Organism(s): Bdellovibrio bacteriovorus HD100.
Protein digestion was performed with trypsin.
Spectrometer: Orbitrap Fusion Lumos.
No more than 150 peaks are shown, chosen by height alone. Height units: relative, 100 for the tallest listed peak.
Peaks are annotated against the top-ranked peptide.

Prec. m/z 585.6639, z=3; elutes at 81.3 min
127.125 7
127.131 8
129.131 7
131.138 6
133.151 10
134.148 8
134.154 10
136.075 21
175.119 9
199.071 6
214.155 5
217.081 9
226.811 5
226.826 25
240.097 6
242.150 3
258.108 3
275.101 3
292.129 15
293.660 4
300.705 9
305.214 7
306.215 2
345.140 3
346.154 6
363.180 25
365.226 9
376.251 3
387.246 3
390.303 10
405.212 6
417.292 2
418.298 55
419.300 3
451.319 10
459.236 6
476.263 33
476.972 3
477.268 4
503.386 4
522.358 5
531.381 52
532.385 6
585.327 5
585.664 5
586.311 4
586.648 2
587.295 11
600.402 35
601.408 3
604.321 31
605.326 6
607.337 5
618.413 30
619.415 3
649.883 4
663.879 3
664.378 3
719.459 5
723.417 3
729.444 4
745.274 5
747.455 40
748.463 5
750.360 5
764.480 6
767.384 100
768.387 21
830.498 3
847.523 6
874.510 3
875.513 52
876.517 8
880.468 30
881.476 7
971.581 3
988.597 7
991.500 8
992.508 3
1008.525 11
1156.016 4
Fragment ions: 175.119 [y1 +R]; 363.180 [y3 +GM]; 476.263 [y4 +I]; 604.321 [y5 +Q]; 767.384 [y6 +Y]; 880.468 [y7 +I]; 1008.525 [y8 +Q]; 418.298 [b1 +(tmtpro)-L]; 531.381 [b2 +I]; 618.413 [b3 +S]; 747.455 [b4 +E]; 875.513 [b5 +Q]; 988.597 [b6 +I]; 346.154 [y3-NH3]; 459.236 [y4-NH3]; 587.295 [y5-NH3]; 750.360 [y6-NH3]; 991.500 [y8-NH3]; 600.402 [b3-H2O]; 729.444 [b4-H2O]; 390.303 [a1]; 503.386 [a2]; 719.459 [a4]; 847.523 [a5]; 585.664 [precursor³⁺]; 199.071 [int. SE-H2O]; 214.155 [int. QI-CO]; 217.081 [int. SE]; 240.097 [int. EQ-H2O]; 242.150 [int. QI]; 258.108 [int. EQ]; 292.129 [int. YQ]; 345.140 [int. SEQ]; 405.212 [int. QIY]; 136.075 [imm Y]; 305.214 [whole tag]; 127.125 [reporter]; 127.131 [reporter]; 129.131 [reporter]; 131.138 [reporter]; 133.151 [reporter]; 134.148 [reporter]; 134.154 [reporter]; 306.215 [whole tag iso1]; 419.300 [b1 iso1]; 477.268 [y4 iso1]; 532.385 [b2 iso1]; 601.408 [b3-H2O iso1]; 605.326 [y5 iso1]; 619.415 [b3 iso1]; 748.463 [b4 iso1]; 768.387 [y6 iso1]; 876.517 [b5 iso1]; 881.476 [y7 iso1]; 992.508 [y8-NH3 iso1]
Ranked matches:
- (tmtpro)-LISEQIYQIGMR | 99%
Modified residues: a TMTpro tag on the N-terminus | Calculated monoisotopic mass: 1753.9721 Da | Bonds covered: 10 of 11 | Protein: ABC transporter, permease protein (Bd3411, Q6MHX3) | Organism: Bdellovibrio bacteriovorus | Precursor neutral mass: 1753.970 Da | Residues whose order the peaks leave open: G10-M11